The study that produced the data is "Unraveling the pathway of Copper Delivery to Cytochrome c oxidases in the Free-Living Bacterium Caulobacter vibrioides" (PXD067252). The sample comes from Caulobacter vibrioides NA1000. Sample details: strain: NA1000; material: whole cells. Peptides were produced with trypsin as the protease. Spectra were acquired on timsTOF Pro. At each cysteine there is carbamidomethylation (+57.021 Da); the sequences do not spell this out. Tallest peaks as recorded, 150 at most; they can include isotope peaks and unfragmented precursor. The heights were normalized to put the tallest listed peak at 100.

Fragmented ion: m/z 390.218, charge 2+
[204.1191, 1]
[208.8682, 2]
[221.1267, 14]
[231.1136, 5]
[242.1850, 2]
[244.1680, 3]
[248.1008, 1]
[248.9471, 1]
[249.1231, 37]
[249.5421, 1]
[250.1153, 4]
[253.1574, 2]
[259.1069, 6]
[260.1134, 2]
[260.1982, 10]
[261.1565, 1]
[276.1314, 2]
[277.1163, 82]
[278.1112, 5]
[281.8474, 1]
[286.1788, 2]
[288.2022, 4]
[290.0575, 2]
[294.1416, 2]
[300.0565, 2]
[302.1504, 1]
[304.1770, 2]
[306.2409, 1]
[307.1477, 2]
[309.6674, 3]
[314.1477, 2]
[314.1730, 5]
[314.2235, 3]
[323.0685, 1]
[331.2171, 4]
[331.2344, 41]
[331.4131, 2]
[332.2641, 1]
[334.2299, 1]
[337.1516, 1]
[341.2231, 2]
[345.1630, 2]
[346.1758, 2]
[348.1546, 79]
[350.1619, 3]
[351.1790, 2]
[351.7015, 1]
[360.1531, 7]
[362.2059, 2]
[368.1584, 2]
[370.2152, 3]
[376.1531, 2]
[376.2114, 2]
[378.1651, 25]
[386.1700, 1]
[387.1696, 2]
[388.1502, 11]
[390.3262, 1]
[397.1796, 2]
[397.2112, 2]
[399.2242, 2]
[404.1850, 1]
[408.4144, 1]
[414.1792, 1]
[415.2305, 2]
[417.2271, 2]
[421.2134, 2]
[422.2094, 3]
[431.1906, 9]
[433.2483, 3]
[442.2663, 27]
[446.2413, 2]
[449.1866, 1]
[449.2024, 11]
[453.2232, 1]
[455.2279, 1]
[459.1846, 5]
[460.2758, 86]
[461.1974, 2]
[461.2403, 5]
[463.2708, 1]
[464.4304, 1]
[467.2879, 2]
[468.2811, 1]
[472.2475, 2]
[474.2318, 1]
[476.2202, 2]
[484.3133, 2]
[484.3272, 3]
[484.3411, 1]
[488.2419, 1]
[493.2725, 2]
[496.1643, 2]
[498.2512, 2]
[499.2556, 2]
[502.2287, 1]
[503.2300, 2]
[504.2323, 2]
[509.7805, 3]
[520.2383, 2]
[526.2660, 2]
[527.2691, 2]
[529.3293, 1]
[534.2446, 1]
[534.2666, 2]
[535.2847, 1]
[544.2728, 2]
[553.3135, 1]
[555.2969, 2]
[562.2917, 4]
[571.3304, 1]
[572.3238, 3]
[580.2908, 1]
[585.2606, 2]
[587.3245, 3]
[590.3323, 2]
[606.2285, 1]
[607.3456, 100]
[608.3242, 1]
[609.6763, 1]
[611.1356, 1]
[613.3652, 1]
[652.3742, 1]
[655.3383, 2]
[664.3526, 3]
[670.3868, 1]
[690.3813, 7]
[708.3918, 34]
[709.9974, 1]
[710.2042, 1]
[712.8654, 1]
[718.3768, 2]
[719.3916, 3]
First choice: ATFEALK (confidence 99%)
Chemical formula: C36H58N8O11 | Theoretical neutral mass: 778.4225 Da | Explained intensity: 74% | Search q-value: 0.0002 | Species: Caulobacter vibrioides | Measured neutral mass: 778.421 Da
Labelled peaks: [(221.1267, "internal TF-CO"), (231.1136, "internal TF-H2O"), (242.1850, "y2-H2O+"), (249.1231, "internal TF"), (259.1069, "internal FE-H2O"), (260.1982, "y2+"), (277.1163, "internal FE"), (302.1504, "b3-H2O+"), (304.1770, "y5++"), (314.1730, "internal EAL"), (331.2344, "y3+"), (348.1546, "internal FEA"), (360.1531, "internal TFE-H2O"), (378.1651, "internal TFE"), (431.1906, "b4-H2O+"), (442.2663, "y4-H2O+"), (449.2024, "b4+"), (460.2758, "y4+"), (461.2403, "internal FEAL"), (502.2287, "b5-H2O+"), (520.2383, "b5+"), (607.3456, "y5+"), (690.3813, "y6-H2O+"), (708.3918, "y6+")]